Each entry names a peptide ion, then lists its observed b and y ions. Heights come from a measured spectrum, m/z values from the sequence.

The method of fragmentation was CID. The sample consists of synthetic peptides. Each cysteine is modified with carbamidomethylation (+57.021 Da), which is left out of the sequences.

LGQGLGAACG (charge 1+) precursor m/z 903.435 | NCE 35
- 299.171:80 <b3>
- 307.107:90 <y3>
- 356.193:80 <b4>
- 378.144:110 <y4>
- 435.166:290 <y5>
- 469.277:230 <b5>
- 526.298:100 <b6>
- 548.250:270 <y6>
- 597.336:350 <b7>
- 605.271:940 <y7>
- 668.373:1000 <b8>
- 733.330:500 <y8>
- 790.351:140 <y9>
- 828.403:1000 <b9>

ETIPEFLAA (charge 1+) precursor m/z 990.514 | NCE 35
- 421.245:20 <y4>
- 570.277:60 <b5>
- 647.340:1000 <y6>
- 717.345:160 <b6>
- 760.424:90 <y7>
- 830.429:290 <b7>
- 901.467:270 <b8>

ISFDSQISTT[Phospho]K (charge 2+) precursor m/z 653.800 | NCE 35
- 201.123:150 <b2>
- 315.149:20 <y5^2+>
- 328.127:40 <y2>
- 348.192:30 <b3>
- 422.694:30 <y7^2+>
- 429.174:110 <y3>
- 463.219:280 <b4>
- 480.208:60 <y8^2+>
- 516.207:1000 <y4>
- 550.251:90 <b5>
- 553.742:950 <y9^2+>
- 597.258:390 <y10^2+>
- 629.291:440 <y5>
- 678.309:180 <b6>
- 757.349:30 <y6>
- 791.393:360 <b7>
- 844.381:590 <y7>
- 878.425:60 <b8>
- 959.408:530 <y8>
- 979.473:20 <b9>
- 1106.477:790 <y9>
- 1160.487:20 <b10>
- 1193.509:280 <y10>